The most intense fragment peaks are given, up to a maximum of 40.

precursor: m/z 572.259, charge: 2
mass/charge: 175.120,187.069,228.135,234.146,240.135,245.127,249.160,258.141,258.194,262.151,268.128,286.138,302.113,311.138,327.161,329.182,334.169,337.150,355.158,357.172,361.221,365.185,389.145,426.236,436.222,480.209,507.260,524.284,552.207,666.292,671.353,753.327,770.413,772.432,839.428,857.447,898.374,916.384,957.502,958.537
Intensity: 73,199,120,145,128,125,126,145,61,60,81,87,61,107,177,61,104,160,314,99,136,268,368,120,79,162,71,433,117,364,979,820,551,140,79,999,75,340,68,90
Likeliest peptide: GGLYSWDMSK
Certainty: very high, 99%
Chemical formula: C51H74N12O16S
Calculated mass: 1142.5066 Da
Backbone bonds with an ion: 6 of 9
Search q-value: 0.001
Protein: Fibrinogen beta chain (Fgb, P14480)
Residues: 437-446
Stretches of unproven order: G1-L3, S9-K10
Ions assigned: 228.14 b3 | 234.15 y2 | 365.19 y3 | 389.15 internal SWD | 480.21 y4 | 552.21 internal YSWD | 666.29 y5 | 753.33 y6 | 898.37 y7-H2O | 916.38 y7

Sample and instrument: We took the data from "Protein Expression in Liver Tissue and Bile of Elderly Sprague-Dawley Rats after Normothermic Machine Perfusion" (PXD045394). Source organism: Rattus norvegicus. Sample details: strain: Sprague-Dawley; material: liver tissue. Digestion was done with trypsin. Instrument used: impact II.